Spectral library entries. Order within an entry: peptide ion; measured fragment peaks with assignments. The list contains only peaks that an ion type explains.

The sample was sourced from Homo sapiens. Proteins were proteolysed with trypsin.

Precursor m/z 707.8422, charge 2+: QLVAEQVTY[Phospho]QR
1. 214.158=3 [a2+]
2. 242.152=9 [b2+]
3. 300.156=2 [int(VAE)]
4. 303.178=3 [y2+]
5. 323.208=3 [b3-H2O+]
6. 324.194=18 [b3-NH3+]
7. 329.146=5 [int(AEQ)]
8. 341.221=23 [b3+]
9. 394.244=3 [b4-H2O+]
10. 395.231=16 [b4-NH3+]
11. 412.257=9 [b4+]
12. 428.215=4 [int(VAEQ)]
13. 523.288=4 [b5-H2O+]
14. 524.271=16 [b5-NH3+]
15. 541.298=11 [b5+]
16. 546.207=25 [y3+]
17. 630.230=2 [y4-NH3+]
18. 647.255=83 [y4+]
19. 652.330=11 [b6-NH3+]
20. 669.357=8 [b6+]
21. 746.323=62 [y5+]
22. 751.398=10 [b7-NH3+]
23. 768.424=8 [b7+]
24. 851.459=3 [b8-H2O+]
25. 852.443=2 [b8-NH3+]
26. 869.475=3 [b8+]
27. 874.381=49 [y6+]
28. 985.409=12 [y7-H2O+]
29. 1003.426=54 [y7+]
30. 1074.462=100 [y8+]
31. 1156.503=5 [y9-NH3+]
32. 1173.531=65 [y9+]
33. 1286.612=7 [y10+]
34. 1414.675=86 [precursor+]
Certainty: 0.99